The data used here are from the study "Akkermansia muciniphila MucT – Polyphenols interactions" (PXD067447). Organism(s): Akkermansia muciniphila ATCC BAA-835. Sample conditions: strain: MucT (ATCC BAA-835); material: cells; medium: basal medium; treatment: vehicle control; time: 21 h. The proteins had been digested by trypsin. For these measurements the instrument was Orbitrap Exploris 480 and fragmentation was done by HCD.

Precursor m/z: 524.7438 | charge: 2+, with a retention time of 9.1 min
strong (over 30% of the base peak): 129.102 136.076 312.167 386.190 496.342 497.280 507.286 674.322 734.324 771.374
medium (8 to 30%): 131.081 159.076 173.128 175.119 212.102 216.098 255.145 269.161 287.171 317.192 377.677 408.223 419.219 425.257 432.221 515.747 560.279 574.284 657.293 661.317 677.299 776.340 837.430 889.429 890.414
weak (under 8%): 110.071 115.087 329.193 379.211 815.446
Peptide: TGGVGGCSTPGR
Certainty: very strong, 99%
Competing matches: none
PTMs: none; Precursor error: -3.5 ppm; Bond coverage: 6 of 11; Protein match: Large ribosomal subunit protein uL3 (rplC, B2UMU0); Residues: 145-156; Neutral mass: 1047.473 Da; Order taken from the database: T1-G2, G6-T9, P10-G11
Annotation:
m/z 175.119: y1
m/z 329.193: y3
m/z 677.299: y7
m/z 734.324: y8
m/z 890.414: y10
m/z 159.076: b2
m/z 216.098: b3
m/z 312.167: y3-NH3
m/z 131.081: a2